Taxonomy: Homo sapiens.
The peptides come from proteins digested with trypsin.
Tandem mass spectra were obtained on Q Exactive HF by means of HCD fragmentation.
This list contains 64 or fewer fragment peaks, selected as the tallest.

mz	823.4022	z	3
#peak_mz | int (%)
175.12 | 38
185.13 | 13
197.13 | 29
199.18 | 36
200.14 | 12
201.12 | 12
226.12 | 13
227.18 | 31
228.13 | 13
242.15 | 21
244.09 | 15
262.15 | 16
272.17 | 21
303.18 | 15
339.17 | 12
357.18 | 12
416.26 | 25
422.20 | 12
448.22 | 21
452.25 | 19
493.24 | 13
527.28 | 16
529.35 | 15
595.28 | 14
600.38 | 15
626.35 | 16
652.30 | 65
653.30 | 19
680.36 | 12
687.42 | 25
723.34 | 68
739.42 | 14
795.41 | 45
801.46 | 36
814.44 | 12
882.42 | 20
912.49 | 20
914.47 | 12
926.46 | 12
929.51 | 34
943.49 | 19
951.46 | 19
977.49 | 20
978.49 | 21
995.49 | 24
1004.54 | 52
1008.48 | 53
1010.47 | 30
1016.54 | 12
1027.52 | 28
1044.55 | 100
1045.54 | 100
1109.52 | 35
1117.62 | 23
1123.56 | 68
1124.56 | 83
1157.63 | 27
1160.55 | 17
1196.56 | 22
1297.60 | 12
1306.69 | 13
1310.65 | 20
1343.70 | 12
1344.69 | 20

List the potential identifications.
LAGADVVLGVEM(ox)TSTGEVAGFGESR
How sure: 0.99
Not ruled out: none

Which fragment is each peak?
175.12 → y1
185.13 → b2
228.13 → int. VAG
242.15 → b3
244.09 → int. GAD
262.15 → y2
357.18 → int. GEVA
448.22 → y4
527.28 → b6
595.28 → y5
626.35 → b7
652.30 → y6
723.34 → y7
951.46 → y9
1008.48 → y10
1109.52 → y11
1196.56 → y12
1297.60 → y13

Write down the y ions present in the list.
y1, y2, y4, y5, y6, y7, y9, y10, y11, y12 and y13.

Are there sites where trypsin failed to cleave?
Count: 0.

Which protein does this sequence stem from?
Multifunctional protein CAD (CAD, P27708), residues 1271 to 1295.

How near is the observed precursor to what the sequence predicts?
m/z calculated: 823.4040. Resulting error: -2.1 ppm.